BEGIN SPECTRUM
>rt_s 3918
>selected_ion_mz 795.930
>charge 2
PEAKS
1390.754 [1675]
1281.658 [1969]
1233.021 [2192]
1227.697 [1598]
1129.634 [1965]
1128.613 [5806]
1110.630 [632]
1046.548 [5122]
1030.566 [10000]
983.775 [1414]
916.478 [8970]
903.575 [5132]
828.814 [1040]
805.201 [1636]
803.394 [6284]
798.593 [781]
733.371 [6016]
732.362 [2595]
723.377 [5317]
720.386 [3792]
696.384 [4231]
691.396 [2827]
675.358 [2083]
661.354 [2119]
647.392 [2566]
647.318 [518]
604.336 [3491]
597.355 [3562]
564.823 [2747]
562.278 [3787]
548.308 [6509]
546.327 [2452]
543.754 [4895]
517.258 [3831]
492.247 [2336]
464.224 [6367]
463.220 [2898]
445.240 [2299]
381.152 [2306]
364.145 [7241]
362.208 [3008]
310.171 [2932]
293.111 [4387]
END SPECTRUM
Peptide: AEYVVILAGDHIYK, probability 99%
Chemical formula: C75H115N17O21 | Calculated monoisotopic mass: 1589.8453 Da | Backbone bonds with an ion: 8 of 13 | Species: Escherichia coli | Precursor neutral mass: 1589.845 Da | Order not shown by the fragments: A1-E2, G9-I12, Y13-K14
Peaks accounted for:
ion	m/z
y(2)+	310.171
b(3)+	364.145
b(4)+	463.220
b(5)+	562.278
y(10)++	564.823
b(6)+	675.358
y(6)+	732.362
y(7)+	803.394
y(8)+	916.478
y(10)-H2O+	1110.630
y(10)+	1128.613
y(11)+	1227.697
b(12)+	1281.658
y(12)+	1390.754

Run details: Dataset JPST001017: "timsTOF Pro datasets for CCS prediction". Material from Escherichia coli was analysed. Enzyme used for proteolysis: trypsin. Measurements were performed with timsTOF Pro as the instrument.